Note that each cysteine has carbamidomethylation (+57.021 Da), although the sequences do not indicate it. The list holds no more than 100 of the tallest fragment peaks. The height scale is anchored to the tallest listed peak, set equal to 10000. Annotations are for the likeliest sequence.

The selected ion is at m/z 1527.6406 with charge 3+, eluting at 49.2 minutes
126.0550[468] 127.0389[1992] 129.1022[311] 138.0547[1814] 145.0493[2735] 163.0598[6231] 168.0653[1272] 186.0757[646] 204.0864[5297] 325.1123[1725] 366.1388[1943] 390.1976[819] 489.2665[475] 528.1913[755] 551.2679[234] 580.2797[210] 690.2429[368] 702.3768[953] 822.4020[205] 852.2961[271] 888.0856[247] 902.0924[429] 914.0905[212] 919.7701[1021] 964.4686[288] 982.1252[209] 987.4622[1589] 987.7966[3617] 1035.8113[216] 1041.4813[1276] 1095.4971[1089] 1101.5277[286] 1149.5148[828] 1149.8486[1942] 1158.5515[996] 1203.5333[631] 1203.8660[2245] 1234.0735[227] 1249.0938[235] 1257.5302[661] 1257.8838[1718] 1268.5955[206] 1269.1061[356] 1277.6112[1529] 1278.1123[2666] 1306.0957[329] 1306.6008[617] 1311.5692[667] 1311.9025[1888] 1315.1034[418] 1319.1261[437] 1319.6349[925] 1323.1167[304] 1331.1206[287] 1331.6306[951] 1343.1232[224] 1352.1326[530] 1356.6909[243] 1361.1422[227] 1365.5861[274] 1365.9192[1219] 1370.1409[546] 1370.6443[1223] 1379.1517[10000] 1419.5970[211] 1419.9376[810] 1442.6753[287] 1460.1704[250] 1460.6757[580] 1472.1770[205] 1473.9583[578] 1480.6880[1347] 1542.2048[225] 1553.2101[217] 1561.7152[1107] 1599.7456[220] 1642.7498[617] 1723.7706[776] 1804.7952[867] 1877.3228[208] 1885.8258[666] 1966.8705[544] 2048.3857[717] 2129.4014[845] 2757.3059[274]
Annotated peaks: 390.20 (y4); 489.27 (y5 +V); 702.38 (y7 +NV); 964.47 (y9 +FD); 1101.53 (y10 +H); 551.27 (y10^2+); 1158.55 (y11 +G); 1356.69 (y13 +VV); 822.40 (y16^2+ +SAE); 1966.87 (b18); 129.10 (y1-H2O); 138.05 (ox HexNAc fragment); 168.07 (ox HexNAc-2H2O); 186.08 (ox HexNAc-H2O); 204.09 (ox HexNAc); 366.14 (ox HexHexNAc); 528.19 (ox Hex2HexNAc); 919.77 (Y1^3+); 987.46 (Y2^3+); 1041.48 (Y3^3+); 1095.50 (Y4^3+); 1149.51 (Y5^3+); 1277.61 (Y0^2+); 1379.15 (Y1^2+); 1480.69 (Y2^2+); 1561.72 (Y3^2+); 1642.75 (Y4^2+); 1723.77 (Y5^2+); 2757.31 (Y1); 987.80 (Y2^3+ M+1); 1149.85 (Y5^3+ M+1); 1278.11 (Y0^2+ M+1)
Proposed peptide: KYFGN[Glycan:HexNAc2Hex10]ETASAEVVGHFDNVVGADK (good)
Molecular formula: C189H294N32O98 | Bonds covered: 9 of 23 | Taxon: Candida albicans | Observed mass: 4579.900 Da

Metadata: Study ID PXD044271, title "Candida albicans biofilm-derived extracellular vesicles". Biological source: Candida albicans. Digestion was done with trypsin. Recorded on Q Exactive HF.